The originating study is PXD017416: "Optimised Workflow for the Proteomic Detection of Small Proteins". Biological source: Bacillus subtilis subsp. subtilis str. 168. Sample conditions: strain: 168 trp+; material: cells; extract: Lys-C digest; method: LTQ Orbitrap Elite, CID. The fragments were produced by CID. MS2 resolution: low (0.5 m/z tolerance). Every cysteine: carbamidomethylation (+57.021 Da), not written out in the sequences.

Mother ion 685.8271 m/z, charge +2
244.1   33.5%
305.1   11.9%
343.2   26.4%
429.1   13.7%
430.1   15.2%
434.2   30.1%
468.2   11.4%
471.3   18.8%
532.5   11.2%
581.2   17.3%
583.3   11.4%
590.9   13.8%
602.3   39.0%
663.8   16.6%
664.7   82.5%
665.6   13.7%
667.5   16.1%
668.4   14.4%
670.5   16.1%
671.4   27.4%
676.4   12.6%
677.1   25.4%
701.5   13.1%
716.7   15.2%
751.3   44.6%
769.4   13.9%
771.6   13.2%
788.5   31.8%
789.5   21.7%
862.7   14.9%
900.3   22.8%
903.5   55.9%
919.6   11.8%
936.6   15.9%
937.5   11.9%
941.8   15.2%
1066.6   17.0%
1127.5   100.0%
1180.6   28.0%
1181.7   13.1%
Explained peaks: [(1127.5, "b9"), (903.5, "y8"), (751.3, "b6-18"), (602.3, "y5"), (244.1, "y2"), (788.5, "y7"), (1180.6, "y10"), (343.2, "y3"), (677.1, "prec-18(2+)"), (900.3, "b7"), (471.3, "y4"), (1066.6, "y9"), (769.4, "b6"), (590.9, "y10(2+)"), (1181.7, "y10 iso1"), (701.5, "y6"), (305.1, "b2"), (583.3, "b4"), (468.2, "b3")]
Sequence: [Carbamyl]-FNYDSVMQVPK
Posterior probability: 0.90
Mods: carbamylation on the N-terminus | Monoisotopic mass: 1369.6336 Da | Share of listed intensity explained: 57% | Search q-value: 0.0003 | Protein match: Large ribosomal subunit protein uL5 (rplE, P12877) | Protein positions: 20-30 | Protein's organism: Bacillus subtilis | Measured neutral mass: 1369.640 Da